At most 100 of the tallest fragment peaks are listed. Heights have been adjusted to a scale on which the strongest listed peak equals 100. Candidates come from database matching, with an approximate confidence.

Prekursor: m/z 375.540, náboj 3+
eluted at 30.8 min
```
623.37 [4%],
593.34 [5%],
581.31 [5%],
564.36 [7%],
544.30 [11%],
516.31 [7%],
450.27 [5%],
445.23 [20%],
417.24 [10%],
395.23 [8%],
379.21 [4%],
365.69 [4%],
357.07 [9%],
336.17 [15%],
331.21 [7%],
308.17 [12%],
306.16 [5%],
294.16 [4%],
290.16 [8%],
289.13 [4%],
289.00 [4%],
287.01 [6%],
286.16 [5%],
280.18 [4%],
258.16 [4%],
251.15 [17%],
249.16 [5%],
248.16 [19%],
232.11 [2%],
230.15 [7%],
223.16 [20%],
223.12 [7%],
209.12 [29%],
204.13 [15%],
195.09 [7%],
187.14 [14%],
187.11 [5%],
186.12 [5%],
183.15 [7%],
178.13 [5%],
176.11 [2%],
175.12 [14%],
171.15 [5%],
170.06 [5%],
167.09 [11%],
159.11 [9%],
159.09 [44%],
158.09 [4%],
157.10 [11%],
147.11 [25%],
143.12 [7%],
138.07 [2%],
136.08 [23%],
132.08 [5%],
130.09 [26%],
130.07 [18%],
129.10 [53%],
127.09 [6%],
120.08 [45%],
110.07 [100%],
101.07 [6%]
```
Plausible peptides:
1. HIGHVWFTK, high, 99%
Mods: none
Calculated mass: 1123.5927 Da
Bonds covered: 7 of 8
From protein: Lipocalin/cytosolic fatty-acid binding domain-containing protein (LOC100050100, A0A9L0RPN5)
Residues the ladder does not order: H1-I2
Annotated peaks: imm(H) (110.07); imm(F) (120.08); y_1-H2O (129.10); y_1-NH3 (130.09); y_1 (147.11); imm(W) (159.09); int(GH-CO) (167.09); int(GH) (195.09); b_4(2+) (223.12); a_2 (223.16); y_2-H2O (230.15); y_2 (248.16); b_2 (251.15); int(VW-CO) (258.16); a_3 (280.18); int(VW) (286.16); b_3-H2O (290.16); int(GHV) (294.16); b_3 (308.17); b_6(2+) (365.69); y_3 (395.23); a_4 (417.24); b_4 (445.23); a_5 (516.31); b_5 (544.30); y_4 (581.31)

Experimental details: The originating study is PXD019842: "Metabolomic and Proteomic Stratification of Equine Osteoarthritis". Sample origin: Equus caballus. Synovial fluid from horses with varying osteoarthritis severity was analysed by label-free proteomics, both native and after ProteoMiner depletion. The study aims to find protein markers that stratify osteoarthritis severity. Sample details: material: synovial fluid; extract: native (no depletion). Digestion: trypsin. Recorded on Q Exactive.